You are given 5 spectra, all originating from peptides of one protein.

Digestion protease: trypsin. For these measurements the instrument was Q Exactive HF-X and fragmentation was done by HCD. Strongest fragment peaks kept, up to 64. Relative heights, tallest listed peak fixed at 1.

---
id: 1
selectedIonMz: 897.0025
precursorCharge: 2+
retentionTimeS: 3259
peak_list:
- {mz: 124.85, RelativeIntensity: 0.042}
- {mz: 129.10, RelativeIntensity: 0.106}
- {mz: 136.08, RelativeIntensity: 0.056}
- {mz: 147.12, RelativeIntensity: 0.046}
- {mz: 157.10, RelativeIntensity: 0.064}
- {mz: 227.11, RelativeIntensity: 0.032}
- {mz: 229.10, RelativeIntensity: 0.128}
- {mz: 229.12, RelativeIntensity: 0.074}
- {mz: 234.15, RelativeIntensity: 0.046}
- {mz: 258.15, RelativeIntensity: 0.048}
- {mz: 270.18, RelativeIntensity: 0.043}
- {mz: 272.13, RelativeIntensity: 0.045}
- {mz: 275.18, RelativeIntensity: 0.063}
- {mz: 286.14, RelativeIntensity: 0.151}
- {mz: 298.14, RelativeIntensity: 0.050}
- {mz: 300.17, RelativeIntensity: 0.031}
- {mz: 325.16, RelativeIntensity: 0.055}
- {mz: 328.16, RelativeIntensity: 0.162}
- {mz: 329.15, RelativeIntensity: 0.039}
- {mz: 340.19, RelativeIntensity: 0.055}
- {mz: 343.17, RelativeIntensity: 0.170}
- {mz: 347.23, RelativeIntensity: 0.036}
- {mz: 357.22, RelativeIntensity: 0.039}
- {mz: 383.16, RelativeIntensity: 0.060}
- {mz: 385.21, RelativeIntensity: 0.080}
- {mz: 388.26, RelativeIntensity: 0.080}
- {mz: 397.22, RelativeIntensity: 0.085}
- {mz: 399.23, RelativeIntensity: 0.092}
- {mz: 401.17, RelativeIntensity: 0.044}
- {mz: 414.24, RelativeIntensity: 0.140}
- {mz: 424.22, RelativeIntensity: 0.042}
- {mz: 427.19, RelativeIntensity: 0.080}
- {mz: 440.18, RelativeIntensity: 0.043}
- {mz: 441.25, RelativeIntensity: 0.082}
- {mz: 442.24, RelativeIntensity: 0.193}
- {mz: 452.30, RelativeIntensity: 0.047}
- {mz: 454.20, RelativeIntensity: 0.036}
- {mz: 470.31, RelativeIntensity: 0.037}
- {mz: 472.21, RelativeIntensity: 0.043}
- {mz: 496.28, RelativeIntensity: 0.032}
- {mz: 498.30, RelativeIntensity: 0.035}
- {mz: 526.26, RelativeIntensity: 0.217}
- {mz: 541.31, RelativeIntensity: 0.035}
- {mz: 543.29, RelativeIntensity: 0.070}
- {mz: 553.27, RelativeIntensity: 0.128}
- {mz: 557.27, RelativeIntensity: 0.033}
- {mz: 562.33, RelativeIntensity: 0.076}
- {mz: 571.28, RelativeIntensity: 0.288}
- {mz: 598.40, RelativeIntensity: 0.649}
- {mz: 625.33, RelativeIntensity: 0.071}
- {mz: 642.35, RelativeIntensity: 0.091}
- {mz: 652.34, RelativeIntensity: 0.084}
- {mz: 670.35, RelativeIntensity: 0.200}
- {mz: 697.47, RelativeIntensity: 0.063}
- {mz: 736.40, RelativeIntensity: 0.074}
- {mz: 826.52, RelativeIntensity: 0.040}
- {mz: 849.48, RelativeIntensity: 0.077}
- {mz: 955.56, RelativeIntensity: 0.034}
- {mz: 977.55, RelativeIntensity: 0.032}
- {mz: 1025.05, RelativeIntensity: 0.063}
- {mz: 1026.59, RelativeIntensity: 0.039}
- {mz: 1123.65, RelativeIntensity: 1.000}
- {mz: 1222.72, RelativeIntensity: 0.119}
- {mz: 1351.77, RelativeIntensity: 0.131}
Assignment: GDLGVEVPAEEVPIIQK 99%
Labelled peaks:
129.10 y1-18
147.12 y1
157.10 GV internal
229.12 DL internal
258.15 a3
270.18 LGV internal
275.18 y2
286.14 b3
298.14 PAE internal
325.16 b4-18
343.17 b4
385.21 DLGV internal
388.26 y3
397.22 EVPA internal
399.23 LGVE internal
414.24 a5
424.22 b5-18
427.19 PAEE internal
442.24 b5
526.26 PAEEV internal
543.29 a6
553.27 b6-18
562.33 y10^2
571.28 b6
598.40 y5
642.35 a7
652.34 b7-18
670.35 b7
697.47 y6
826.52 y7
955.56 y8
1026.59 y9
1123.65 y10
1222.72 y11
1351.77 y12

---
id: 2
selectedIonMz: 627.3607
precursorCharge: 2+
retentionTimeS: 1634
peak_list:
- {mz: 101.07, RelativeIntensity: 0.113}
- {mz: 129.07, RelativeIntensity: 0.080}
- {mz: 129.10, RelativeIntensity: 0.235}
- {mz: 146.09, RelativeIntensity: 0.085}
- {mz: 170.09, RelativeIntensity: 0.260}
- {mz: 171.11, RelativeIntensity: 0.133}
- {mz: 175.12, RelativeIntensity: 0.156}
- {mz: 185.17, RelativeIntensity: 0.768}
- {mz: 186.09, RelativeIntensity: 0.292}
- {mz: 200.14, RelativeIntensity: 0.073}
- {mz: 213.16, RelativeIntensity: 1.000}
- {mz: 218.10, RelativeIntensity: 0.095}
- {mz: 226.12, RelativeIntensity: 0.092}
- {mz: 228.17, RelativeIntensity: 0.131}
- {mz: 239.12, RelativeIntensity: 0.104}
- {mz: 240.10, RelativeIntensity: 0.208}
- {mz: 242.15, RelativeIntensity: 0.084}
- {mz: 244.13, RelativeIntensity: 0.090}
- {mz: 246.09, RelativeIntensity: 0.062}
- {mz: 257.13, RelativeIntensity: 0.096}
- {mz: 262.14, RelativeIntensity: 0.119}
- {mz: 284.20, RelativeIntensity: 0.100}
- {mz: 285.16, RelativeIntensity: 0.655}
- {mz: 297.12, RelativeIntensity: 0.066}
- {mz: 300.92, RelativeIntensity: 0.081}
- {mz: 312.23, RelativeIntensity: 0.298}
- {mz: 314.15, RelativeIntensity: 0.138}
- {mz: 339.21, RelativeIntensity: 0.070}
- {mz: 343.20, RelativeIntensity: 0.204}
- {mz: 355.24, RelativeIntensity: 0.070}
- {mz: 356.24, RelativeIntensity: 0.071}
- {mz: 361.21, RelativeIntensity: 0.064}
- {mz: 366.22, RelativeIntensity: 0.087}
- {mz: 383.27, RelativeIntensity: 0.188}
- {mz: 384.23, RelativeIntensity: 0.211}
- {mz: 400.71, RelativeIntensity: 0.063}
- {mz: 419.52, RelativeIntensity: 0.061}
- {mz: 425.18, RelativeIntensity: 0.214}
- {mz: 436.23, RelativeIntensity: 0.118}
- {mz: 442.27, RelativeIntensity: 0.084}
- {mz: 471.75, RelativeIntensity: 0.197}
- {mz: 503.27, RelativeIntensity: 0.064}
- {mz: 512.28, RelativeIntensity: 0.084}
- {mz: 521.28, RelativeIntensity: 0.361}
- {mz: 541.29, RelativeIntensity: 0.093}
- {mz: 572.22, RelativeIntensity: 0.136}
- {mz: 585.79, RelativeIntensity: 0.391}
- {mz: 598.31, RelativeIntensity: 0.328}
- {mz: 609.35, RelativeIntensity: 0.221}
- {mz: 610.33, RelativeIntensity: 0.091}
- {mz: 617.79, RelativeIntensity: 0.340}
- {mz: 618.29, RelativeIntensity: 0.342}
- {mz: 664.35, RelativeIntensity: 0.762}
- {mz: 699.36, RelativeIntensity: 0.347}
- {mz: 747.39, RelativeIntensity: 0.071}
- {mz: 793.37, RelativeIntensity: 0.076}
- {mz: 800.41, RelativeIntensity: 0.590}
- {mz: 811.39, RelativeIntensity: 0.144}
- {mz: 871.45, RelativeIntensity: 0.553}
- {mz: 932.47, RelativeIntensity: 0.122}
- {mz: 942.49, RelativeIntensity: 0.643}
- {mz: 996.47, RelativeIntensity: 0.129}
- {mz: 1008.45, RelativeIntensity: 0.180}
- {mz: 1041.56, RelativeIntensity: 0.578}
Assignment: VIVAATTGGHTAR 99%
Labelled peaks:
171.11 VA internal
175.12 y1
185.17 a2
213.16 b2
226.12 AAT-18 internal
239.12 HT internal
242.15 VAA internal
244.13 AAT internal
284.20 IVA internal
312.23 b3
343.20 VAAT internal
355.24 IVAA internal
383.27 b4
400.71 y8^2
436.23 y9^2
471.75 y10^2
512.28 y11-18^2
521.28 y11^2
541.29 y5
598.31 y6
699.36 y7
800.41 y8
871.45 y9
942.49 y10
1041.56 y11

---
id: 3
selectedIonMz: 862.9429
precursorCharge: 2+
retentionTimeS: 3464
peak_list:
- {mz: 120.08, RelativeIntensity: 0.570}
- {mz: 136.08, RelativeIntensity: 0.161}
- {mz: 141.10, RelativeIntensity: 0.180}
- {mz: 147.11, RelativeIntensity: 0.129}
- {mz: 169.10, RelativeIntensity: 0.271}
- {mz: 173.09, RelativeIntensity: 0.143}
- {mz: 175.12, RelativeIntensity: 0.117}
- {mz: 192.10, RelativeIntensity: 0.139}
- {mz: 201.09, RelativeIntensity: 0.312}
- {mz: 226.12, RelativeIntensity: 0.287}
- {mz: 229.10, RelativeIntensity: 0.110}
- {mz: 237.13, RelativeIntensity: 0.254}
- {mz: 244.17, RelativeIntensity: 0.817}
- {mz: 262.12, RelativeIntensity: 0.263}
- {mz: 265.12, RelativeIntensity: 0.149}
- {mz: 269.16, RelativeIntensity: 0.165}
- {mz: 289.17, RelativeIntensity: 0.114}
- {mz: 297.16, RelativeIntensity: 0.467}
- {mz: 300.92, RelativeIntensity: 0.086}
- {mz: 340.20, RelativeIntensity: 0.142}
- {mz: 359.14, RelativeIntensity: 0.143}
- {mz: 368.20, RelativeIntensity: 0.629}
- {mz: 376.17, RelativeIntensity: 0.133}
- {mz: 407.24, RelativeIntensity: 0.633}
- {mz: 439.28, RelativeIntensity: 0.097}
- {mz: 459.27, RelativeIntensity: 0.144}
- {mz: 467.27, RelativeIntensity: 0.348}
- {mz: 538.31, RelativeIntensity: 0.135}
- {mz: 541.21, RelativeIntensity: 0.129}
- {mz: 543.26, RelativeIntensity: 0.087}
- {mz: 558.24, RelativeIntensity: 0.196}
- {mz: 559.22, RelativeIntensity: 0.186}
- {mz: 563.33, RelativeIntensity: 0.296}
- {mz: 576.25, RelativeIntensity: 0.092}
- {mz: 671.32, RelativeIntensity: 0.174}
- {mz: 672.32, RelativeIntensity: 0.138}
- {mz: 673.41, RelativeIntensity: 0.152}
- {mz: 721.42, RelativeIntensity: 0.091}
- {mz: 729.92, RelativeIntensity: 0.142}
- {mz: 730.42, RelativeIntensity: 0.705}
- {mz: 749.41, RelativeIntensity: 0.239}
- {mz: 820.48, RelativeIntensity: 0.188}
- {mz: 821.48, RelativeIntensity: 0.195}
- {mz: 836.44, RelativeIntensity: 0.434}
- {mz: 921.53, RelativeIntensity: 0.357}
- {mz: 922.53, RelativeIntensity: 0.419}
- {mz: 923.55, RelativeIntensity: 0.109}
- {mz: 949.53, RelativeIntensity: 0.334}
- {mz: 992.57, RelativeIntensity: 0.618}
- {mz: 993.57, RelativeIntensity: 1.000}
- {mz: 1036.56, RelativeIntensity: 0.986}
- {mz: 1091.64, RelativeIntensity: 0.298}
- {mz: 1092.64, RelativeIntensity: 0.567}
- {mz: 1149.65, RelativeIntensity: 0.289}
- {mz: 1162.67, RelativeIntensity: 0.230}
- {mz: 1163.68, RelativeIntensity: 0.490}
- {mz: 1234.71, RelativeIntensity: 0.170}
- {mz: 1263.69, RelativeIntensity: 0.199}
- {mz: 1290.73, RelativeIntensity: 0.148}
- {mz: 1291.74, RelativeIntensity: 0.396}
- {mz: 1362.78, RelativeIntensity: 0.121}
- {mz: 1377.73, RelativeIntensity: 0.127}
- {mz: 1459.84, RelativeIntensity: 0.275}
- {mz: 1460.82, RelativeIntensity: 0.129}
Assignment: EAFNNLSLSWGVYPK 90%
Labelled peaks:
120.08 immonium F
136.08 immonium Y
147.11 y1
173.09 a2
201.09 b2
244.17 y2
376.17 FNN internal
407.24 y3
558.24 b5-18
559.22 b5-17
563.33 y5
576.25 b5
671.32 b6-18
749.41 y6
836.44 y7
949.53 y8
1036.56 y9
1149.65 y10
1263.69 y11
1377.73 y12
Further peaks fit a co-eluting peptide: YTPAGAAVATFTLAVNR, charge 2, m/z 861.97; its peaks: y1 175.12, b2 265.12, y2 289.17, y4 459.27, y6 673.41, y7 820.48, y8 921.53, y9 992.57, y10 1091.64, y11 1162.67, y13 1290.73

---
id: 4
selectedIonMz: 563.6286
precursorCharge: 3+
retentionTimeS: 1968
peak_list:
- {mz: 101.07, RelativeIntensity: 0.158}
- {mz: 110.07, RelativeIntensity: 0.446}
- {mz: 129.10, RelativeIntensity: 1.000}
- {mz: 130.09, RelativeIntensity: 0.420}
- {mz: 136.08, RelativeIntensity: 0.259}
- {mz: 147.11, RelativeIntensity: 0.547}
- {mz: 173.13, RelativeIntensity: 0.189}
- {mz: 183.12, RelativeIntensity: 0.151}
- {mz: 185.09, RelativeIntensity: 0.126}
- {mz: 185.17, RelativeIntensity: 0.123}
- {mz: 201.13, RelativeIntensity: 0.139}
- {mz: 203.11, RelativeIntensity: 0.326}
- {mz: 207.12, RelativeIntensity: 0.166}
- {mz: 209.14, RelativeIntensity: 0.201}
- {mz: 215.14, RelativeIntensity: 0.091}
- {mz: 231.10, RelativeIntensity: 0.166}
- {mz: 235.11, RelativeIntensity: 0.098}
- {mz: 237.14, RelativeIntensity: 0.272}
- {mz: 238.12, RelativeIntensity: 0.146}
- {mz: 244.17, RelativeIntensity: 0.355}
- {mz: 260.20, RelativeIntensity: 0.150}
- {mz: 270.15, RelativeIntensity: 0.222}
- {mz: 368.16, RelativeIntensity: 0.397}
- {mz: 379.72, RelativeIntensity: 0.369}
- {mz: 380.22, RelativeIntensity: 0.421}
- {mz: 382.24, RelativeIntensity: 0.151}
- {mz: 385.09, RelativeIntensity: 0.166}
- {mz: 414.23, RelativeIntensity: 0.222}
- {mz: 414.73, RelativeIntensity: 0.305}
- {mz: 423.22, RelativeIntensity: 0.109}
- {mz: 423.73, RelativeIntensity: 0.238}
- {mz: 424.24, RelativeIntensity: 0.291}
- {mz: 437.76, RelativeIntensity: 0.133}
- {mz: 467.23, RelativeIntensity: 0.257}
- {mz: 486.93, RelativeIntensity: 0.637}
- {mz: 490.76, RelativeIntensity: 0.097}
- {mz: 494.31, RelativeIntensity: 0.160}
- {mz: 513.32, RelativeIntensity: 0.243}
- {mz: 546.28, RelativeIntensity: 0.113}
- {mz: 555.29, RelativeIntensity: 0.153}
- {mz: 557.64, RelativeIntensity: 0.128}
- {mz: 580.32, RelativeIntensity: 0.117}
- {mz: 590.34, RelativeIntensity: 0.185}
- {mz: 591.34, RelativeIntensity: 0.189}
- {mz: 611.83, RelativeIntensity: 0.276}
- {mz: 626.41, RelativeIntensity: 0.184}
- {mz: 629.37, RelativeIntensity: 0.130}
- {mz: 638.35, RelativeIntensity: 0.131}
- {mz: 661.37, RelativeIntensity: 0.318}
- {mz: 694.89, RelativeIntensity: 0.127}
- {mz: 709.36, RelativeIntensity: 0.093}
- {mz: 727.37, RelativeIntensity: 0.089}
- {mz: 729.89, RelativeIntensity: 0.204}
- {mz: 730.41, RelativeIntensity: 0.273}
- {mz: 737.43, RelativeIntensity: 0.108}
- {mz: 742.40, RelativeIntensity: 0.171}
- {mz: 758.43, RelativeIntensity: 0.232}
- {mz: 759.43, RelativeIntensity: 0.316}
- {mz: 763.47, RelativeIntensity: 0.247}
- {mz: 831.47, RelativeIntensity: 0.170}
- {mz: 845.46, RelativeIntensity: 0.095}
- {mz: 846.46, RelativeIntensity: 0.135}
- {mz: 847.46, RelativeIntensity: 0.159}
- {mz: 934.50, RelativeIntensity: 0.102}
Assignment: TEHVIEDQDKAYLK 99%
Labelled peaks:
101.07 immonium Q
110.07 immonium H
129.10 y1-18
130.09 y1-17
136.08 immonium Y
147.11 y1
203.11 a2
231.10 b2
260.20 y2
368.16 b3
467.23 b4
486.93 y12^3
490.76 y8^2
494.31 y4
546.28 y9-18^2
555.29 y9^2
580.32 b5
611.83 y10^2
661.37 y11^2
709.36 b6
729.89 y12^2
737.43 y6

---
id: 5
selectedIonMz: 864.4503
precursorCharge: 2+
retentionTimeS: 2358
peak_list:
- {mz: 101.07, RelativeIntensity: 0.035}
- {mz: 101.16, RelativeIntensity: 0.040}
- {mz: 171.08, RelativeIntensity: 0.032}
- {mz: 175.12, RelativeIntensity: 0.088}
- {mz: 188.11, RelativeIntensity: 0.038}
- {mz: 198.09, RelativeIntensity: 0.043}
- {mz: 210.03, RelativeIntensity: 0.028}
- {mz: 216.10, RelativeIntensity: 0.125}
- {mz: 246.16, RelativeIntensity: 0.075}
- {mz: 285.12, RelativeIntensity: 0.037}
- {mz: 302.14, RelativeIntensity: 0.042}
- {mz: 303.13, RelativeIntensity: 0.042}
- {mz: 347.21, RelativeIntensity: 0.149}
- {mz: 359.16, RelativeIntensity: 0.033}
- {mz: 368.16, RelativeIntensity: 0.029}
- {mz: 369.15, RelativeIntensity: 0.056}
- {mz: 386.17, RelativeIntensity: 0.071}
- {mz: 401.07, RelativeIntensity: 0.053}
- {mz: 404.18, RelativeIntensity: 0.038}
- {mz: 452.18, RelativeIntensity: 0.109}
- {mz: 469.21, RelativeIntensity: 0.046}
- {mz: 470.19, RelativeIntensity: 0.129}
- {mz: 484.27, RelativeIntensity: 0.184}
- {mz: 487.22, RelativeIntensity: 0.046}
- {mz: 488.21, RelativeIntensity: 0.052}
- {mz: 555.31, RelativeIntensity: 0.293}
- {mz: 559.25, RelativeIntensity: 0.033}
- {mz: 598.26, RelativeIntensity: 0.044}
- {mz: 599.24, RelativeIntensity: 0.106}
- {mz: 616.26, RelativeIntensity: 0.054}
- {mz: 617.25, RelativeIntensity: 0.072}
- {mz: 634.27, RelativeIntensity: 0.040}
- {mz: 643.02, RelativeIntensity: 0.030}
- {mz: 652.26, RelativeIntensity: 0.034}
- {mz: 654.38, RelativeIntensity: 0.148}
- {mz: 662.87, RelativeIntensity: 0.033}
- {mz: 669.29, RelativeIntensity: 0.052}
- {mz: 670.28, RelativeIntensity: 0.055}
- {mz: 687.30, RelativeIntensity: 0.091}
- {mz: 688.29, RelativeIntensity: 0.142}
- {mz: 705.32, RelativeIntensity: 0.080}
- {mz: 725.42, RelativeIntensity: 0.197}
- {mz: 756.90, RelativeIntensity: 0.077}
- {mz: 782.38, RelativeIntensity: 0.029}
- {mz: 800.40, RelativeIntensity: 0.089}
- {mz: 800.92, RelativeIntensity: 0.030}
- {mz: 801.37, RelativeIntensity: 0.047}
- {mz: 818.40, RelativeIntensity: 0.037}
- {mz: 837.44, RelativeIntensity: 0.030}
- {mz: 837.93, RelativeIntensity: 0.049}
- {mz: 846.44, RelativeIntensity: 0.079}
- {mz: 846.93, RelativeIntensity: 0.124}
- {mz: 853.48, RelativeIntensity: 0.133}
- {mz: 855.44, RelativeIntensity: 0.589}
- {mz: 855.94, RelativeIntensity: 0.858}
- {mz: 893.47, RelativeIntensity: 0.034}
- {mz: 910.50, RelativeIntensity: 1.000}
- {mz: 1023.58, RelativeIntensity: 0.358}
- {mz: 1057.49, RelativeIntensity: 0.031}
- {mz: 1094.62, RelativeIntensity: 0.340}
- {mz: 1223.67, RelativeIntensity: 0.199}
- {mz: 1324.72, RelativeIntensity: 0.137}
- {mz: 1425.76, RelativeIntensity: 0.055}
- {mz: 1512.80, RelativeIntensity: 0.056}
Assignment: QSSTTEAIGQAVAHTAR 99%
Labelled peaks:
101.07 a1
175.12 y1
188.11 a2
198.09 b2-18
216.10 b2
246.16 y2
285.12 b3-18
302.14 TEA internal
303.13 b3
347.21 y3
386.17 b4-18
404.18 b4
484.27 y4
487.22 b5-18
488.21 b5-17
555.31 y5
616.26 b6-18
617.25 b6-17
634.27 b6
654.38 y6
662.87 y13^2
687.30 b7-18
688.29 b7-17
705.32 b7
725.42 y7
756.90 y15^2
801.37 b8-17
818.40 b8
853.48 y8
855.44 parent-18^2
855.94 parent-17^2
893.47 y9-17
910.50 y9
1023.58 y10
1057.49 b11-17
1094.62 y11
1223.67 y12
1324.72 y13
1425.76 y14
1512.80 y15

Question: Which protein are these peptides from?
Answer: Pyruvate kinase (pyk, A0A1D2LXA8, Brochothrix thermosphacta).

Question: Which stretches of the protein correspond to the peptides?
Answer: GDLGVEVPAEEVPIIQK (246-262), TEHVIEDQDKAYLK (336-349), QSSTTEAIGQAVAHTAR (353-369), VIVAATTGGHTAR (375-387), EAFNNLSLSWGVYPK (406-420).

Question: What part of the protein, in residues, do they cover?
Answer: Coverage 16% (76/474 residues).